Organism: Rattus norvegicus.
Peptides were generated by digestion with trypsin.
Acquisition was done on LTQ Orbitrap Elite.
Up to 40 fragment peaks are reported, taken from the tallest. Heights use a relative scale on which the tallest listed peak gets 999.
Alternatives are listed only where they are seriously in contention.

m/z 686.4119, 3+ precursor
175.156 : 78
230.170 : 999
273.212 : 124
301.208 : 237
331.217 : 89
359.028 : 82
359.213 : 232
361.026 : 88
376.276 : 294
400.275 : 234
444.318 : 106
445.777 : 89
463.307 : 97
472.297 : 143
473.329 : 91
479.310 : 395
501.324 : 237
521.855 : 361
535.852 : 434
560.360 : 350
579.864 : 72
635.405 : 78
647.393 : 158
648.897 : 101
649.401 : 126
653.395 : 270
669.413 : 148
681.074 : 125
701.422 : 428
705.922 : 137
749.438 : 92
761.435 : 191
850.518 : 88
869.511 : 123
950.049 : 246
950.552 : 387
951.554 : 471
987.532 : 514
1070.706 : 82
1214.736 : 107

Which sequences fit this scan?
[TMT6plex]-EIQK[TMT6plex]LPENSPSK[TMT6plex] (confidence 0.99)

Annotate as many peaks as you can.
230.17  cleaved tag
987.53  y7
535.85  b5 2+
479.31  b4 2+
560.36  y3
376.28  y1
359.21  b1
761.44  y5
647.39  y4
472.30  b2
705.92  b8 2+
649.40  b7 2+ isotope
648.90  b7 2+
463.31  y2
749.44  b9 2+
331.22  a1
1070.71  b5

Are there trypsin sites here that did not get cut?
Yes, 1: after K4.